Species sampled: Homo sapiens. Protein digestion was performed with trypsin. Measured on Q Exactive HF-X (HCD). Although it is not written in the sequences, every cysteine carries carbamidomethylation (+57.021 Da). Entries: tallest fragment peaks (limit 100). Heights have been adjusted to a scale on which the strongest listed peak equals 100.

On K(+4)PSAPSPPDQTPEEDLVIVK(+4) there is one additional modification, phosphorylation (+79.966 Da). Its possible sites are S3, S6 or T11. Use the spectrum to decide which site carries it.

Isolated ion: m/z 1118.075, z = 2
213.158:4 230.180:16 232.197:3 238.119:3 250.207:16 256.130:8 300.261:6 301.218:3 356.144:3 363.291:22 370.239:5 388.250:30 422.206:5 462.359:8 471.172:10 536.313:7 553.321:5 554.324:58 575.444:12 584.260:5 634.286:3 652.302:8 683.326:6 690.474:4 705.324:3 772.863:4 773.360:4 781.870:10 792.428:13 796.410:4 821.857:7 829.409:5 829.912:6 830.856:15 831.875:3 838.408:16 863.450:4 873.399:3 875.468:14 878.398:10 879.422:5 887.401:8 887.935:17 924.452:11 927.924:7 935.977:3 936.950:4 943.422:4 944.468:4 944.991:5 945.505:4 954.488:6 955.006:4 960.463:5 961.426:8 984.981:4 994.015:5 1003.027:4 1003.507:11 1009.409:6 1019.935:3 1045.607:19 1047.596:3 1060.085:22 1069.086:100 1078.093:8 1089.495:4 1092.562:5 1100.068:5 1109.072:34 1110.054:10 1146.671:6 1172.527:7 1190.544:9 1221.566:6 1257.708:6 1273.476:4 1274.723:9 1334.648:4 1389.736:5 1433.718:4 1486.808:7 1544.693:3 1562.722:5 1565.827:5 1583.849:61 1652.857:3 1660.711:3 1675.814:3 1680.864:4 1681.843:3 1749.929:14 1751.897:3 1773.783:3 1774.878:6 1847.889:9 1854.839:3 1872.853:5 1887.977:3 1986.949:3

The modification is assigned to S6: K(+4)PSAPS(ph)PPDQTPEEDLVIVK(+4). A fit to b4 at 388.250, y16(2+) at 924.452 and y16 at 1847.889 is obtained with S6 and not with S3. The fragment evidence, y14(2+) at 792.428, y11 at 1274.723 and y14 at 1583.849, agrees with S6 but not with T11.

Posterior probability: 99%
Identified fragments:
b2-NH3: 213.158
b2: 230.180
y2-H2O: 232.197
internal PSA-H2O: 238.119
y2: 250.207
internal PSA: 256.130
internal PEE: 356.144
y3: 363.291
b4-H2O: 370.239
b4: 388.250
y4: 462.359
internal PEED: 471.172
b6-H3PO4: 554.324
y5: 575.444
internal PEEDL: 584.260
b6-H2O: 634.286
b6: 652.302
internal PEEDLV: 683.326
y6: 690.474
b15-H3PO4(2+): 781.870
y14(2+): 792.428
b15-H2O(2+): 821.857
b15(2+): 830.856
b16-H3PO4(2+): 838.408
b9-H3PO4: 863.450
y16-H3PO4(2+): 875.468
b16-H2O(2+): 878.398
b16(2+): 887.401
b17-H3PO4(2+): 887.935
y16(2+): 924.452
b17-H2O(2+): 927.924
b9-H2O: 943.422
y18-H3PO4(2+): 954.488
b9: 961.426
b19-H3PO4(2+): 994.015
y19-H3PO4(2+): 1003.027
y9: 1045.607
prec-H3PO4(2+): 1069.086
b10: 1089.495
b11-H3PO4: 1092.562
prec-H2O(2+): 1109.072
y10: 1146.671
b11-H2O: 1172.527
b11: 1190.544
y11: 1274.723
y12: 1389.736
y13: 1486.808
b15-H3PO4: 1562.722
y14-H2O: 1565.827
y14: 1583.849
y15-H3PO4: 1652.857
b15: 1660.711
b16-H3PO4: 1675.814
y16-H3PO4: 1749.929
b16: 1773.783
b17-H3PO4: 1774.878
y16: 1847.889
b17-H2O: 1854.839
b17: 1872.853
b18-H3PO4: 1887.977